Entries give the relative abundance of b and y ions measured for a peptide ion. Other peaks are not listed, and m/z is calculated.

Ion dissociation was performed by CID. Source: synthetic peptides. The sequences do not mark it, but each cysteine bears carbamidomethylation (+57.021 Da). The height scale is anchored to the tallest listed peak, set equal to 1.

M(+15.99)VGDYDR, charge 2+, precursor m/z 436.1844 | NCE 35
peak 175.119 0.222 y(1)
peak 247.111 0.290 b(2)
peak 290.146 0.081 y(2)
peak 304.133 0.063 b(3)
peak 313.132 0.052 y(5) 2+
peak 419.159 0.336 b(4)
peak 453.209 0.102 y(3)
peak 568.236 0.106 y(4)
peak 582.223 0.023 b(5)
peak 625.258 1.000 y(5)
peak 697.250 0.121 b(6)
peak 724.326 0.148 y(6)

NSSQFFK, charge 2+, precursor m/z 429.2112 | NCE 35
peak 147.113 0.187 y(1)
peak 202.082 0.299 b(2)
peak 285.158 0.061 y(4) 2+
peak 289.114 0.071 b(3)
peak 294.181 0.170 y(2)
peak 372.190 0.266 y(6) 2+
peak 417.173 0.104 b(4)
peak 441.250 0.175 y(3)
peak 564.241 0.059 b(5)
peak 569.308 0.429 y(4)
peak 656.340 1.000 y(5)
peak 711.310 0.193 b(6)
peak 743.372 0.211 y(6)

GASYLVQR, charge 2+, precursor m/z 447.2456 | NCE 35
peak 129.066 0.013 b(2)
peak 175.119 0.188 y(1)
peak 216.098 0.124 b(3)
peak 258.169 0.002 y(4) 2+
peak 303.178 0.412 y(2)
peak 339.700 0.019 y(5) 2+
peak 379.161 0.135 b(4)
peak 383.216 1.000 y(6) 2+
peak 402.246 0.794 y(3)
peak 418.735 0.022 y(7) 2+
peak 492.245 0.510 b(5)
peak 515.330 0.609 y(4)
peak 591.314 0.338 b(6)
peak 678.393 0.302 y(5)
peak 719.372 0.266 b(7)
peak 765.425 0.342 y(6)

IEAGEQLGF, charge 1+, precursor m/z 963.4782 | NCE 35
peak 314.171 0.031 b(3)
peak 336.192 0.012 y(3)
peak 371.193 0.038 b(4)
peak 464.250 0.130 y(4)
peak 500.235 0.063 b(5)
peak 593.293 0.061 y(5)
peak 628.294 0.415 b(6)
peak 650.314 0.054 y(6)
peak 721.352 0.448 y(7)
peak 741.378 1.000 b(7)
peak 798.399 0.450 b(8)
peak 850.394 0.030 y(8)

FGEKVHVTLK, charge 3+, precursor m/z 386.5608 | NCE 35
peak 147.113 0.073 y(1)
peak 181.126 0.001 y(3) 2+
peak 205.097 0.114 b(2)
peak 230.660 0.015 y(4) 2+
peak 260.197 0.026 y(2)
peak 299.190 0.068 y(5) 2+
peak 334.140 0.028 b(3)
peak 348.724 0.027 y(6) 2+
peak 349.685 0.133 b(6) 2+
peak 361.245 0.149 y(3)
peak 399.219 0.049 b(7) 2+
peak 412.771 0.149 y(7) 2+
peak 449.743 0.109 b(8) 2+
peak 460.313 0.210 y(4)
peak 462.235 0.019 b(4)
peak 477.293 0.129 y(8) 2+
peak 505.803 0.861 y(9) 2+
peak 506.285 1.000 b(9) 2+
peak 561.303 0.023 b(5)
peak 597.372 0.069 y(5)
peak 696.440 0.057 y(6)
peak 698.362 0.051 b(6)
peak 797.430 0.015 b(7)
peak 824.535 0.009 y(7)
peak 898.478 0.005 b(8)

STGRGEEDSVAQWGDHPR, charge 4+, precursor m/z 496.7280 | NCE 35
peak 175.119 0.011 y(1)
peak 175.424 0.011 y(4) 3+
peak 189.087 0.062 b(2)
peak 194.431 0.001 y(5) 3+
peak 205.119 0.023 y(3) 2+
peak 230.119 0.011 b(5) 2+
peak 246.108 0.001 b(3)
peak 256.458 0.008 y(6) 3+
peak 272.172 0.047 y(2)
peak 291.143 0.018 y(5) 2+
peak 299.144 0.007 y(7) 3+
peak 322.823 0.023 y(8) 3+
peak 355.846 0.050 y(9) 3+
peak 359.162 0.039 b(7) 2+
peak 384.183 0.053 y(6) 2+
peak 384.856 0.068 y(10) 3+
peak 402.210 0.011 b(4)
peak 409.231 0.027 y(3)
peak 416.675 0.099 b(8) 2+
peak 423.199 0.038 y(11) 3+
peak 448.212 0.084 y(7) 2+
peak 459.231 0.029 b(5)
peak 460.191 0.129 b(9) 2+
peak 466.213 0.035 y(12) 3+
peak 483.731 0.937 y(8) 2+
peak 509.227 0.001 y(13) 3+
peak 509.725 0.055 b(10) 2+
peak 524.258 0.025 y(4)
peak 528.234 0.013 y(14) 3+
peak 533.265 0.188 y(9) 2+
peak 545.244 0.020 b(11) 2+
peak 571.580 0.012 b(16) 3+
peak 576.781 0.245 y(10) 2+
peak 580.268 0.021 y(15) 3+
peak 581.279 0.061 y(5)
peak 588.274 0.046 b(6)
peak 599.275 1.000 y(16) 3+
peak 609.273 0.017 b(12) 2+
peak 632.958 0.096 y(17) 3+
peak 634.294 0.127 y(11) 2+
peak 698.816 0.043 y(12) 2+
peak 702.313 0.015 b(13) 2+
peak 717.316 0.027 b(7)
peak 763.337 0.008 y(13) 2+
peak 767.358 0.057 y(6)
peak 788.337 0.007 b(15) 2+
peak 791.848 0.009 y(14) 2+
peak 832.343 0.020 b(8)
peak 856.867 0.004 b(16) 2+
peak 869.898 0.001 y(15) 2+
peak 895.417 0.009 y(7)
peak 898.409 0.001 y(16) 2+
peak 905.393 0.001 b(17) 2+
peak 919.375 0.024 b(9)
peak 966.454 0.003 y(8)
peak 1018.444 0.007 b(10)
peak 1089.481 0.003 b(11)

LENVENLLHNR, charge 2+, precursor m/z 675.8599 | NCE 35
peak 243.134 0.091 b(2)
peak 289.162 0.266 y(2)
peak 357.177 0.176 b(3)
peak 426.221 0.759 y(3)
peak 448.241 0.026 y(7) 2+
peak 456.245 0.104 b(4)
peak 497.775 0.067 y(8) 2+
peak 539.305 0.615 y(4)
peak 554.797 1.000 y(9) 2+
peak 585.288 0.080 b(5)
peak 588.804 0.032 b(10) 2+
peak 619.318 0.238 y(10) 2+
peak 652.389 0.288 y(5)
peak 699.331 0.044 b(6)
peak 766.432 0.563 y(6)
peak 812.415 0.178 b(7)
peak 895.474 0.971 y(7)
peak 925.499 0.136 b(8)
peak 994.543 0.208 y(8)
peak 1062.558 0.357 b(9)
peak 1108.586 0.217 y(9)
peak 1176.601 0.099 b(10)
peak 1237.628 0.010 y(10)

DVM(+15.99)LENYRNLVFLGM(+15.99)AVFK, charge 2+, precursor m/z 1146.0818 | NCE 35
peak 362.138 0.061 b(3)
peak 393.250 0.145 y(3)
peak 464.287 0.182 y(4)
peak 475.222 0.071 b(4)
peak 514.286 0.041 y(9) 2+
peak 576.261 0.063 b(9) 2+
peak 604.265 0.392 b(5)
peak 611.322 0.069 y(5)
peak 668.344 0.588 y(6)
peak 682.337 0.116 b(11) 2+
peak 718.308 0.117 b(6)
peak 755.872 0.193 b(12) 2+
peak 781.428 0.433 y(7)
peak 787.432 0.020 y(13) 2+
peak 840.924 0.132 b(14) 2+
peak 881.371 0.171 b(7)
peak 928.496 0.821 y(8)
peak 1027.564 0.291 y(9)
peak 1037.472 0.291 b(8)
peak 1039.034 0.286 y(17) 2+
peak 1073.029 0.228 b(18) 2+
peak 1140.649 0.014 y(10)
peak 1151.515 0.100 b(9)
peak 1254.692 0.165 y(11)
peak 1264.599 0.299 b(10)
peak 1363.667 1.000 b(11)
peak 1410.793 0.109 y(12)
peak 1510.736 0.358 b(12)
peak 1573.856 0.028 y(13)
peak 1623.820 0.594 b(13)
peak 1680.841 0.071 b(14)
peak 1687.899 0.073 y(14)
peak 1827.877 0.068 b(15)
peak 1898.914 0.031 b(16)
peak 1930.026 0.021 y(16)
peak 1997.982 0.120 b(17)

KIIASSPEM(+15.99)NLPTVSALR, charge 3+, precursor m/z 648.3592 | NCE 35
peak 242.186 0.004 b(2)
peak 273.174 0.001 y(5) 2+
peak 288.203 0.008 y(2)
peak 300.689 0.001 b(6) 2+
peak 323.698 0.001 y(6) 2+
peak 349.216 0.001 b(7) 2+
peak 355.270 0.024 b(3)
peak 359.240 0.015 y(3)
peak 372.224 0.202 y(7) 2+
peak 413.737 0.002 b(8) 2+
peak 426.307 0.038 b(4)
peak 428.766 0.007 y(8) 2+
peak 446.272 0.056 y(4)
peak 485.788 0.004 y(9) 2+
peak 487.255 0.026 b(9) 2+
peak 513.340 0.080 b(5)
peak 544.276 0.146 b(10) 2+
peak 545.341 0.071 y(5)
peak 559.305 0.019 y(10) 2+
peak 600.818 0.631 b(11) 2+
peak 672.353 0.048 y(12) 2+
peak 697.424 0.005 b(7)
peak 699.869 0.015 b(13) 2+
peak 715.869 0.070 y(13) 2+
peak 743.441 1.000 y(7)
peak 749.403 0.037 b(14) 2+
peak 759.385 0.035 y(14) 2+
peak 792.919 0.019 b(15) 2+
peak 794.904 0.048 y(15) 2+
peak 826.467 0.019 b(8)
peak 828.437 0.022 b(16) 2+
peak 851.446 0.016 y(16) 2+
peak 856.525 0.012 y(8)
peak 884.979 0.027 b(17) 2+
peak 907.988 0.015 y(17) 2+
peak 970.568 0.017 y(9)
peak 973.502 0.009 b(9)
peak 1087.545 0.032 b(10)
peak 1117.603 0.002 y(10)
peak 1200.629 0.072 b(11)
peak 1246.646 0.001 y(11)
peak 1343.699 0.001 y(12)
peak 1497.798 0.001 b(14)